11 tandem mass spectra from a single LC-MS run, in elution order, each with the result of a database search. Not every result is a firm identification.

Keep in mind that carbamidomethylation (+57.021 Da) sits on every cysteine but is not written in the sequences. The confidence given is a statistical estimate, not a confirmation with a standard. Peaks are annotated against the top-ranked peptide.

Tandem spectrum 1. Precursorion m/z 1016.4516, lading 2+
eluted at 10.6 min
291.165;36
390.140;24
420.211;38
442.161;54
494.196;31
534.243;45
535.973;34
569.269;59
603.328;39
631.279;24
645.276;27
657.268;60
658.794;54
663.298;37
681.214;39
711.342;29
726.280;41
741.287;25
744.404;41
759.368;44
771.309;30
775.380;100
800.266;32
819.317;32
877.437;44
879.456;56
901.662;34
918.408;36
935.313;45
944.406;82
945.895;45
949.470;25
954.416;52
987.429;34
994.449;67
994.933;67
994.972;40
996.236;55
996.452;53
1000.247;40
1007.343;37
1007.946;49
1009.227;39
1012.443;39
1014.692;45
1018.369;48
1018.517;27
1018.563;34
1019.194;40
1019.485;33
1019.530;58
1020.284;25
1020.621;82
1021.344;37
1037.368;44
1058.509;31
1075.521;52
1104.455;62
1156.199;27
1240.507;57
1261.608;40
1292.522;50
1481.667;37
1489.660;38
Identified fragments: 291.165 y3, 420.211 y4, 534.243 y5, 775.380 y7, 1075.521 y10, 1261.608 y11, 657.268 b6, 771.309 b7, 645.276 y6-NH3, 1058.509 y10-NH3, 1240.507 b11-NH3, 1481.667 b13-NH3, 1007.946 precursor-NH3 2+
Plausible peptides:
#1 T(-18.01)PSDHHNWQATLQNESGK, outside chance
#2 TPS(-18.01)DHHNWQATLQNESGK, outside chance
#3 TPSD(-18.01)HHNWQATLQNESGK, outside chance
Too few site-determining ions to place the modification firmly.

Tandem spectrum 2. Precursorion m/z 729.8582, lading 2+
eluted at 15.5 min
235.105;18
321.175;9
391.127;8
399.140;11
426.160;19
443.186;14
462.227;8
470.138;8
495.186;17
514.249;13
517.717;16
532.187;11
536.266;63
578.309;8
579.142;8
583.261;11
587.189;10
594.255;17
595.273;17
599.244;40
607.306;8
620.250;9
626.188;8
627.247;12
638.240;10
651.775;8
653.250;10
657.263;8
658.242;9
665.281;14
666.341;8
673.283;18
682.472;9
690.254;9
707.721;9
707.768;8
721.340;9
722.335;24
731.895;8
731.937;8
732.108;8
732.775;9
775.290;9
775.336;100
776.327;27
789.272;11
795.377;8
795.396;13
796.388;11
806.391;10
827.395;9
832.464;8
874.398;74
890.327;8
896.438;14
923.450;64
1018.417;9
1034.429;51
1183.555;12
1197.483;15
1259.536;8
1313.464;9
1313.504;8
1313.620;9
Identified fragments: 536.266 y4, 595.273 b5, 795.396 b7, 923.450 b8, 462.227 b8 2+, 1183.555 b10, 665.281 b6-NH3, 721.340 precursor-NH3 2+
Plausible peptides:
#1 RPPEDSIQPYEK, uncertain

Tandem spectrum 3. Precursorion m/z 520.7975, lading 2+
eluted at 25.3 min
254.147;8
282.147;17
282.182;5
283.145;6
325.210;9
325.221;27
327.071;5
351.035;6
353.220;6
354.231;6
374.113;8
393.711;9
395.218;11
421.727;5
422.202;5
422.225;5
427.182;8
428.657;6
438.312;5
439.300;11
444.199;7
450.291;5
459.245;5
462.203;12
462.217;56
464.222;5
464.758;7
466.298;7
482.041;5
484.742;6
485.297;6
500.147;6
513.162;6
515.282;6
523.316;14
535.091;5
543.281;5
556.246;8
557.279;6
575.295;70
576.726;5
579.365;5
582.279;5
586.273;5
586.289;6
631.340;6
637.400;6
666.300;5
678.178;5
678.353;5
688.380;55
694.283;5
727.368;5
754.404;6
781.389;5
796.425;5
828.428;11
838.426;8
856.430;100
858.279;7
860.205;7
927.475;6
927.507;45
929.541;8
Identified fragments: 462.217 y4, 575.295 y5, 688.380 y6, 828.428 y8, 927.507 y9, 282.182 b3, 353.220 b4, 466.298 b5, 444.199 y4-H2O, 557.279 y5-H2O, 325.221 a4, 254.147 internal-S(-18.01)AL
Plausible peptides:
#1 LVS(-18.01)ALIGEEK, probable

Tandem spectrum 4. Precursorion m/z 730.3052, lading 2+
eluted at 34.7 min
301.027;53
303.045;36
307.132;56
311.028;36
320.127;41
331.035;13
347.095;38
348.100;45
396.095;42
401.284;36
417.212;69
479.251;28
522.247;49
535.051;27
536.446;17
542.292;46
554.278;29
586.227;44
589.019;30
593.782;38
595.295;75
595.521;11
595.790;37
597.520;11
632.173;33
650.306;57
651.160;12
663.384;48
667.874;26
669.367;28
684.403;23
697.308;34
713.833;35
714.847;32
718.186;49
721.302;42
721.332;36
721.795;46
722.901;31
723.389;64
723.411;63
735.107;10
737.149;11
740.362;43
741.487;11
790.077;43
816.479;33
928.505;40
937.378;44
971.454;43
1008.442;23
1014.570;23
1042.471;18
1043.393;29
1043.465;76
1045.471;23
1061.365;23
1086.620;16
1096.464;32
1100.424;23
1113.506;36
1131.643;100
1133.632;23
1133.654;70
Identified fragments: 417.212 y4, 554.278 y5, 740.362 y7, 971.454 y9, 1042.471 y10, 1113.506 y11, 650.306 y13 2+, 347.095 b3, 1043.393 b10, 1100.424 b11, 586.227 b12 2+, 721.302 precursor-H2O 2+, 721.795 precursor-NH3 2+
Plausible peptides:
#1 CGEAACASVHGANR, probable

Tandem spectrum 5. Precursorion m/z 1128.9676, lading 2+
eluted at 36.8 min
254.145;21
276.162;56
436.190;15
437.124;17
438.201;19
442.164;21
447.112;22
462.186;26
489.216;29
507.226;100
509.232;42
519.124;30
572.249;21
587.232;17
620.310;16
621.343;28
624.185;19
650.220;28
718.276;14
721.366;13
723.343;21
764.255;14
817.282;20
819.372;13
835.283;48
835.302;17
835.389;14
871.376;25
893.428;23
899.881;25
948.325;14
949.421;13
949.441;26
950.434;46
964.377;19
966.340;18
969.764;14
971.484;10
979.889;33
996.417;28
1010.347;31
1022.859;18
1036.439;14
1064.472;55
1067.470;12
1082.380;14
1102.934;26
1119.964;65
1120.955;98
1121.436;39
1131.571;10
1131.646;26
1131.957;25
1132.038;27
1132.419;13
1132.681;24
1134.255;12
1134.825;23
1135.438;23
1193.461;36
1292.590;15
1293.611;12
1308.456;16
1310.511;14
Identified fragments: 276.162 y2, 436.190 y3, 507.226 y4, 620.310 y5, 721.366 y6, 835.389 y7, 949.441 y9, 1064.472 y10, 764.255 b7, 835.302 b8, 966.340 b9, 1193.461 b11, 489.216 y4-H2O, 442.164 b4-H2O, 817.282 b8-H2O, 948.325 b9-H2O, 1119.964 precursor-H2O 2+
Plausible peptides:
#1 EGICGSCAMNIN(+0.98)GGNTLACTR, favoured
#2 EGICGSCAMNINGGN(+0.98)TLACTR, outside chance
Too few site-determining ions to place the modification firmly.

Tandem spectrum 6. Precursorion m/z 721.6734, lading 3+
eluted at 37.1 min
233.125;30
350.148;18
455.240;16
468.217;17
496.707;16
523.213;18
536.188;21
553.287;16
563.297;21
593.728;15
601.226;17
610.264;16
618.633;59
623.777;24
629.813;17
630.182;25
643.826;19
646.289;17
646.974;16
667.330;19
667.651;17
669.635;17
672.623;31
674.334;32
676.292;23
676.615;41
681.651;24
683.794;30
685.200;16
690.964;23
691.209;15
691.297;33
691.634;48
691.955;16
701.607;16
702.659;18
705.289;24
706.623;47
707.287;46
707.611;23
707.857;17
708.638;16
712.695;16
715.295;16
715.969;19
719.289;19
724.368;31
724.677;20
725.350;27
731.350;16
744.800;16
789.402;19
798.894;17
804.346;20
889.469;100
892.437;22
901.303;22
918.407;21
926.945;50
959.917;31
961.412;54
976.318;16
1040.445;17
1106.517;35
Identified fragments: 889.469 y8, 643.826 y11 2+, 926.945 y17 2+, 705.289 b6, 1040.445 b9, 553.287 y10-H2O 2+, 789.402 y14-H2O 2+
Plausible peptides:
#1 YFAGEHTAYPHGWVETAVK, uncertain

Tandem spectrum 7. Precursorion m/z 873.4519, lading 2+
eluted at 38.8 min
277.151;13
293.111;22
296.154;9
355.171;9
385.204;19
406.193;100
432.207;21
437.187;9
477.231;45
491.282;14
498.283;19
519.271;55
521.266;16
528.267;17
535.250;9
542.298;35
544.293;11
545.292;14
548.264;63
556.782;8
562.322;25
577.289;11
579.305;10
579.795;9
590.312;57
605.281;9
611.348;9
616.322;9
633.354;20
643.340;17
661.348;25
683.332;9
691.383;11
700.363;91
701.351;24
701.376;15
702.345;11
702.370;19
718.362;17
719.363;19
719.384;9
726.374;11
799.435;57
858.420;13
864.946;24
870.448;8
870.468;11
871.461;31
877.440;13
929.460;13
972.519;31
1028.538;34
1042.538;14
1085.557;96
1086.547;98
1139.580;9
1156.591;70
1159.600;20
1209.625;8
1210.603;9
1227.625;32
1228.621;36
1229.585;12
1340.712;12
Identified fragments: 542.298 y5, 643.340 y6, 700.363 y7, 799.435 y8, 870.468 y9, 1028.538 y11, 1085.557 y12, 1156.591 y13, 1227.625 y14, 1340.712 y15, 277.151 b2, 406.193 b3, 519.271 b4, 590.312 b5, 661.348 b6, 718.362 b7, 355.171 y3-NH3, 683.332 y7-NH3, 1209.625 y14-H2O, 1210.603 y14-NH3, 726.374 y16-H2O 2+, 858.420 b9-H2O, 929.460 b10-H2O, 491.282 a4, 633.354 a6, 864.946 precursor-NH3 2+, 293.111 internal-YE, 385.204 internal-ELAA, 477.231 internal-YELA, 1228.621 y14 13C
Plausible peptides:
#1 IYELAAGGTAVGTGLNT(-18.01)R, probable

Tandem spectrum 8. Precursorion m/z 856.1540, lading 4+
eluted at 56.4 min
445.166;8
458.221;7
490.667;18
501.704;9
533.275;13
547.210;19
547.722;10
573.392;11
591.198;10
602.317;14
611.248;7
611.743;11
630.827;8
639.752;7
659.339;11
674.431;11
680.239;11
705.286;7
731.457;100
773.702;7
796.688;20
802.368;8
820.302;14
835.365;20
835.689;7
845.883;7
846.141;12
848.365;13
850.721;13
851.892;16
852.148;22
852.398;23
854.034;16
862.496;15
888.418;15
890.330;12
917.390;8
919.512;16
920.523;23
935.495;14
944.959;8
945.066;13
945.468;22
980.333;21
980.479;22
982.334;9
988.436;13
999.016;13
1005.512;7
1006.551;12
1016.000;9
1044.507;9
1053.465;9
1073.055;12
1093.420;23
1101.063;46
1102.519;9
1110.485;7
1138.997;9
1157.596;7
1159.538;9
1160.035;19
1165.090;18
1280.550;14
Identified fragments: 573.392 y5, 674.431 y6, 731.457 y7, 862.496 y8, 919.512 y9, 1006.551 y10, 602.317 y13 2+, 630.827 y14 2+, 659.339 y15 2+, 999.016 y21 2+, 1101.063 y23 2+, 1165.090 y24 2+, 458.221 b4, 705.286 b6, 820.302 b7, 980.333 b8, 490.667 b8 2+, 1093.420 b9, 547.210 b9 2+, 611.248 b10 2+, 639.752 b11 2+, 1280.550 b25 2+, 854.034 b25 3+, 851.892 precursor-NH3 4+, 852.148 precursor-NH3 4+ 13C, 852.398 precursor-NH3 4+ 13C2
Plausible peptides:
#1 KEAESCDCLQGFQLTHSLGGGT(-18.01)GSGMGTLLISK, uncertain
#2 KEAESCDCLQGFQLTHSLGGGT(-18.01)GSGMGTLLLSK, uncertain
These differ only by I and L, which have the same mass.

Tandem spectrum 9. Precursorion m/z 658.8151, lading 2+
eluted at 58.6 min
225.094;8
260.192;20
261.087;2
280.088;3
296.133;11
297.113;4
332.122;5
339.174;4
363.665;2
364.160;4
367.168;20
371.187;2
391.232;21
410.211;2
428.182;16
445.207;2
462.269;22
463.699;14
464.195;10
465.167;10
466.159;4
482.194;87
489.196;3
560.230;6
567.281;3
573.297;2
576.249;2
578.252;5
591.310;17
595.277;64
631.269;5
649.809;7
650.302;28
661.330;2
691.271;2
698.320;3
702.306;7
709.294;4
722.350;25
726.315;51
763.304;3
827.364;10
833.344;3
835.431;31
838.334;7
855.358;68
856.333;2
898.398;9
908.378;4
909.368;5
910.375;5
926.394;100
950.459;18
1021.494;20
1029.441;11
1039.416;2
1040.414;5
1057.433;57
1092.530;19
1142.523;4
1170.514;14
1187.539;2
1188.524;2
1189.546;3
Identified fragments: nothing assigned
Plausible peptides: no peptide assigned

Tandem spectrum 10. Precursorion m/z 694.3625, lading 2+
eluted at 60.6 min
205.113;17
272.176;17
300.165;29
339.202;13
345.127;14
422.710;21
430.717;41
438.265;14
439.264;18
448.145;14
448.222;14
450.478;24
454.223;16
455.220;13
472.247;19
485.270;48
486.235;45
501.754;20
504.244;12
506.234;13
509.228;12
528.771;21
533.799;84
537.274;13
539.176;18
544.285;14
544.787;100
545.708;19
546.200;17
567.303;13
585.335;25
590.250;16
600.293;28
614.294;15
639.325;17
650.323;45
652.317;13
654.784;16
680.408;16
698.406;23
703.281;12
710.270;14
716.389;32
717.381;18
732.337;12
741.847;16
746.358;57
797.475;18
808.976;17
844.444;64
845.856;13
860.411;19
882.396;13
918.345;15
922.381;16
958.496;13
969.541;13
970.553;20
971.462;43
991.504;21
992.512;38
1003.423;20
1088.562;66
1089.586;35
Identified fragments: 504.244 y5, 716.389 y7, 844.444 y8, 991.504 y9, 1088.562 y10, 544.787 y10 2+, 300.165 b2, 544.285 b4, 486.235 y5-H2O, 600.293 y6-NH3, 272.176 a2, 472.247 internal-PFQV, 585.335 internal-PFQVI
Plausible peptides:
#1 LWPFQVINEGGK, favoured

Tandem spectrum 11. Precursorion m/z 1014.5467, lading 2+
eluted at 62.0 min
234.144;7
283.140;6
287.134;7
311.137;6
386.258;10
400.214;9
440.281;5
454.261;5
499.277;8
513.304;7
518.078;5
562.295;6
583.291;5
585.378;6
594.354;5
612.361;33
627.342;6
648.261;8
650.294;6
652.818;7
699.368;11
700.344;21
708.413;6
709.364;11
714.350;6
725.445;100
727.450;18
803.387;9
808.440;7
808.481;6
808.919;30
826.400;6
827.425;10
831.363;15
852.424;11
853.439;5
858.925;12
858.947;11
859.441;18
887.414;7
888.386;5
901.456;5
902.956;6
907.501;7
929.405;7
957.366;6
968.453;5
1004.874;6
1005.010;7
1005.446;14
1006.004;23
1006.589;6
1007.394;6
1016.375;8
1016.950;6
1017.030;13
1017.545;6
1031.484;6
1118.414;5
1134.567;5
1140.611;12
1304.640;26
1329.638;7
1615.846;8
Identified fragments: nothing assigned
Plausible peptides: no peptide assigned

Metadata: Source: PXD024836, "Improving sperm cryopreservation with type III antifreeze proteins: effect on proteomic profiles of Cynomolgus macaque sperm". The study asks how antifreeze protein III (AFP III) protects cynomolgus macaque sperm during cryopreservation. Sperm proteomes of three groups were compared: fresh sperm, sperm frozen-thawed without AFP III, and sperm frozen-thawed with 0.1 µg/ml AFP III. Experimental condition: organism: Macaca fascicularis; material: sperm. The protein sample was treated with trypsin for digestion. Note that the instrument was timsTOF Pro.